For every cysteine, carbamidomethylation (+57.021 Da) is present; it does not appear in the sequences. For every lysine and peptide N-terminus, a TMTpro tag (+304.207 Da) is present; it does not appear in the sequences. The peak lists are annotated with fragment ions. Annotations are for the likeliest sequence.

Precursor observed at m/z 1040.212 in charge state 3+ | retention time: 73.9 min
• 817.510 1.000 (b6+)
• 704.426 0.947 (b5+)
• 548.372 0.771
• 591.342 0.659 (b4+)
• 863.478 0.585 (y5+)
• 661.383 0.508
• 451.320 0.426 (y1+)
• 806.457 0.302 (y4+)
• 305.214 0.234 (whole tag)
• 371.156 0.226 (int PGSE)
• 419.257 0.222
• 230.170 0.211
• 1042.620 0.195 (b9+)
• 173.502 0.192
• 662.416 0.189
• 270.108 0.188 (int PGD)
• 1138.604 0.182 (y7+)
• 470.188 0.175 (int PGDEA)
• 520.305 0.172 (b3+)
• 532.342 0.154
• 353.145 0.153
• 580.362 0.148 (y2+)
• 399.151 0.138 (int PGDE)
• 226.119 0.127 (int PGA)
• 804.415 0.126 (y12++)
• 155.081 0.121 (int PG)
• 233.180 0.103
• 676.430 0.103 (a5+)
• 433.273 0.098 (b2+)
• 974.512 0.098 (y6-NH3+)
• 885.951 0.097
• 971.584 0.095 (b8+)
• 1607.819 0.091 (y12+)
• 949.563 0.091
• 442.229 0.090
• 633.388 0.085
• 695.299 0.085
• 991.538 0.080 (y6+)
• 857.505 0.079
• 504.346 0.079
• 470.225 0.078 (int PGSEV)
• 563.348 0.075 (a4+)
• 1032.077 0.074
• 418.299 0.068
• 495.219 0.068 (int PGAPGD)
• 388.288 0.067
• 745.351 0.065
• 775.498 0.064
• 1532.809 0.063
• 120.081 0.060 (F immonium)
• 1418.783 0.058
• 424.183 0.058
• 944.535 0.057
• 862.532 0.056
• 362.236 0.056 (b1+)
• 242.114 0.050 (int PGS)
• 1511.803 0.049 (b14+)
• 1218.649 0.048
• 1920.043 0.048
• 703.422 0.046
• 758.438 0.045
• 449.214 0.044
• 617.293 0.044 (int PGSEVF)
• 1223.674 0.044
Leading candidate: GASAILPGAPGDEAPGSEVFQGPEEK (very strong, 99%)
Modifications: only the fixed ones
Molecular formula: C125[13C]14H218N30[15N]4O46
Monoisotopic mass: 3117.6116 Da
Explained intensity: 64%
Bonds covered: 15 of 25
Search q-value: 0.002
Source protein: Protein Niban 1 (Niban1, Q9ESN0)
Position in protein: 599-624
Residues whose order the peaks leave open: P7-G8, P10-A14, P15-V19, P23-E24

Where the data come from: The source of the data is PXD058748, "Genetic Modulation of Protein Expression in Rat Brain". Species sampled: Rattus norvegicus. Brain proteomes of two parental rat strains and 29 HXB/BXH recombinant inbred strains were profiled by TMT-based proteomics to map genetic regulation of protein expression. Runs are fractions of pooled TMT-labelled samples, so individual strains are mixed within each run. Recorded for this sample: material: whole brain. Digestion enzyme: trypsin. Instrument used: Orbitrap Fusion. Fragmentation used: HCD.